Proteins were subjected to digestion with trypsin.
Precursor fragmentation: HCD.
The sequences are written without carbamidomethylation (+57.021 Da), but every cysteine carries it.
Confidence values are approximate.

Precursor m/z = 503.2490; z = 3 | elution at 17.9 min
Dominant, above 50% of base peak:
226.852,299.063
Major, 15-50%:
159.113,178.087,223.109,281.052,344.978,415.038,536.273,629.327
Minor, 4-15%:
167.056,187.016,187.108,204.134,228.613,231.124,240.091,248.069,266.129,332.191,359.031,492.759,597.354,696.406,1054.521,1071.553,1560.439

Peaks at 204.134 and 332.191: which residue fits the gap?
A difference of 128.057 is observed; it matches glutamine (Q), residue mass 128.059.

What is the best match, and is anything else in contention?
YSSVSCQVKHQGK
ID confidence: 0.99

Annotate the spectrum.
mz,ion
223.11,a2
629.33,y11^2+
536.27,y9^2+
492.76,y8^2+
1071.55,y9
187.11,y2-NH3
332.19,y3
597.35,y5
204.13,y2
696.41,y6
1054.52,y9-NH3

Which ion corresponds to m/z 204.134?
The identity of the m/z 204.134 peak is y2: the last 2 residues (GK), charge 1+.

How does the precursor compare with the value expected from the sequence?
The mass error is +0.2 ppm, as the calculated m/z is 503.2489.

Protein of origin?
Immmunoglobulin lambda light chain variable region (IGL, A0A0A1E6N5), residues 213 to 225; number of other genes with the same peptide: 2.

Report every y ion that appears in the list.
y2, y3, y5, y6, y8, y9 and y11.